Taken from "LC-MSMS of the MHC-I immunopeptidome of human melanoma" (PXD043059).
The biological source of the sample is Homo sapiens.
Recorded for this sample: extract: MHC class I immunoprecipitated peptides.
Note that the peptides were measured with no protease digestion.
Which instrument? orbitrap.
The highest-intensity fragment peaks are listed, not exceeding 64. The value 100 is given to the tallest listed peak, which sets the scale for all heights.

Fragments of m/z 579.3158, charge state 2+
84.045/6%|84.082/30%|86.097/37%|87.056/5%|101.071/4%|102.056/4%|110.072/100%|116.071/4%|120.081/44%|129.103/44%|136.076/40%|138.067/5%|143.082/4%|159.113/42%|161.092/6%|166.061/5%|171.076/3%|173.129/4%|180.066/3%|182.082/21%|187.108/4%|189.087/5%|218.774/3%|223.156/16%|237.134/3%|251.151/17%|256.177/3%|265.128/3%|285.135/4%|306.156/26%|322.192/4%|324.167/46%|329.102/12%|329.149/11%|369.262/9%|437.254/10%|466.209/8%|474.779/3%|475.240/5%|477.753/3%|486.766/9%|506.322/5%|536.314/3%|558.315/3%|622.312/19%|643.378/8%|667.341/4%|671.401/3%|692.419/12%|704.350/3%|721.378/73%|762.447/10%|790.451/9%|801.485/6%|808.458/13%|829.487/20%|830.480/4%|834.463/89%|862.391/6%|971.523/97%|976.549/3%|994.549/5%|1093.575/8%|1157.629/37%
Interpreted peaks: 182.08: y(1) +Y; 329.15: y(2) +F; 466.21: y(3) +H; 622.31: y(4) +R; 721.38: y(5) +V; 834.46: y(6) +L; 971.52: y(7) +H; 187.11: b(2) +SV; 324.17: b(3) +H; 437.25: b(4) +L; 692.42: b(6) +VR; 829.49: b(7) +H; 976.55: b(8) +F; 704.35: y(5)-NH3; 477.75: y(7)-NH3(2+); 306.16: b(3)-H2O; 159.11: a(2); 801.49: a(7); 1157.63: precursor; 223.16: int. HL-CO; 237.13: int. VH; 251.15: int. HL; 256.18: int. VR; 285.14: int. HF; 369.26: int. LVR; 506.32: int. HLVR; 86.10: imm. L/I; 110.07: imm. H; 120.08: imm. F; 136.08: imm. Y
Candidate peptides:
1) SVHLVRHFY: 99%
Mods: none
Mass error: +2.5 ppm
Share of listed intensity explained: 77%
Bond coverage: 7 of 8
Organism: Homo sapiens
Neutral mass: 1156.617 Da
Stretches of unproven order: S1-V2